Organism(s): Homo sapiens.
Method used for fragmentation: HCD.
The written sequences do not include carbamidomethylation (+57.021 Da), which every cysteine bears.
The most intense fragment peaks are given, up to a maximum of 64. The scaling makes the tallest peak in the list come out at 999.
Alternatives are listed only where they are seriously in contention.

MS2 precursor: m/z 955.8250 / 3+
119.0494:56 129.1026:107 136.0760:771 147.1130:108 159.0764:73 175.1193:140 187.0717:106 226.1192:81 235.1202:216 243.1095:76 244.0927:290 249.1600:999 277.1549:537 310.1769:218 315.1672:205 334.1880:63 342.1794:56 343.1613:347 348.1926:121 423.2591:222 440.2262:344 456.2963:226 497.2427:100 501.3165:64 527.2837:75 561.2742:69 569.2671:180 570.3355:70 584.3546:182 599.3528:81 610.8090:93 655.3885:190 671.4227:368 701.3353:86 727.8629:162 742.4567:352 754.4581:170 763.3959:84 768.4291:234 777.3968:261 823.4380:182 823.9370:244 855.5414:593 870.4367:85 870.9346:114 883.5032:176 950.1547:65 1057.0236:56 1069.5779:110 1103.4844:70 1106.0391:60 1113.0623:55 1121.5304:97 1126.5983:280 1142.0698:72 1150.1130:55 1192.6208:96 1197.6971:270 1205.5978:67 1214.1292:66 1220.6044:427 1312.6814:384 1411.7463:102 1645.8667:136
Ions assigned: b_11 (1220.60); y_12 (1312.68); b_4 (440.23); y_11 (1126.60); b_14++ (777.40); y_15++ isotope (823.94); y_4 (456.30); y_7 (655.39); y_15++ (823.44); y_6 (584.35); b_5 (569.27); y_9 (883.50); y_8 (754.46); b_13++ (727.86); y_1 (175.12); y_15 (1645.87); b_15++ isotope (870.93); y_10 (1069.58); y_13 (1411.75); b_9++ (497.24); b_10 (1121.53); b_11++ (610.81); b_15++ (870.44); int(GAP) (226.12); b_10++ (561.27); b_22++ (1205.60); p-NH3+++ (950.15); int(VPH) (334.19); b_19++ (1106.04)
Interpretation: RAPDEPQQAQVPHVWGWEVAGAPALR - high, 99%
Modifications: none; Formula: C129H193N39O36; Precursor error: +2.1 ppm; Bond coverage: 15 of 25; Protein's organism: Homo sapiens; Precursor neutral mass: 2864.453 Da; Residues whose order the peaks leave open: R1-D4, P6-A9, P12-H13, G21-A22, P23-L25